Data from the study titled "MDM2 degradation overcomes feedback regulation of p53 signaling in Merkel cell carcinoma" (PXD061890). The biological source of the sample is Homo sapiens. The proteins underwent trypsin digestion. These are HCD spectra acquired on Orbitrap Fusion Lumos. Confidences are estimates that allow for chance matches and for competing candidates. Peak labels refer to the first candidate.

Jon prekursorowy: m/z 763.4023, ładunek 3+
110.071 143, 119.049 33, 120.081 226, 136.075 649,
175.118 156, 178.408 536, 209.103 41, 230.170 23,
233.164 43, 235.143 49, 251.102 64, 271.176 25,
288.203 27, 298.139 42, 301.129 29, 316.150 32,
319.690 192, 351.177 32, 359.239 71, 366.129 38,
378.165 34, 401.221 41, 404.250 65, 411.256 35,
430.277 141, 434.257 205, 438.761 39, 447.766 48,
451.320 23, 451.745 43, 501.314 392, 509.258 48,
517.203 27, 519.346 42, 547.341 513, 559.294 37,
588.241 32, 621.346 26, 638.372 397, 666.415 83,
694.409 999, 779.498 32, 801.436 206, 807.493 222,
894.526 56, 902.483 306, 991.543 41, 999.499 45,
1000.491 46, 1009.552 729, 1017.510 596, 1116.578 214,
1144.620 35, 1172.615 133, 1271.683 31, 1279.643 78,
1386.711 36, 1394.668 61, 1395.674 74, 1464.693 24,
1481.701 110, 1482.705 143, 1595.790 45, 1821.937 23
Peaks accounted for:
ion	m/z
y1+	175.118
y2+	288.203
y3+	359.239
y4+	430.277
y5+	501.314
y6+	638.372
y6++	319.690
y7+	801.436
y7++	401.221
y8+	902.483
y8++	451.745
y9+	1017.510
y9++	509.258
y10+	1116.578
y11+	1279.643
y12+	1394.668
y13+	1481.701
b1+	434.257
b2+	547.341
b3+	694.409
b4+	807.493
b5+	894.526
b6+	1009.552
b7+	1172.615
b8+	1271.683
b9+	1386.711
y2-NH3+	271.176
y6-NH3+	621.346
y9-H2O+	999.499
y9-NH3+	1000.491
b6-H2O+	991.543
a2+	519.346
a3+	666.415
a4+	779.498
a7+	1144.620
int(HA)	209.103
int(ISD-H2O)	298.139
int(YH)	301.129
int(ISD)	316.150
int(HAAA)	351.177
int(SDY)	366.129
int(DYV)	378.165
int(DTYH)	517.203
imm H	110.071
imm F	120.081
imm Y	136.075
y12+ isotope	1395.674
y13+ isotope	1482.705
Leading candidate: (+304.21)-ELFISDYVDTYHAAALR [0.99]
Mods: a TMTpro tag on the N-terminus; Chemical formula: C99[13C]7H159N23[15N]2O31; Theoretical neutral mass: 2287.1809 Da; Source protein: Arginine-glutamic acid dipeptide repeats protein (RERE, Q9P2R6); Organism: Homo sapiens; Neutral mass: 2287.185 Da; Stretches of unproven order: none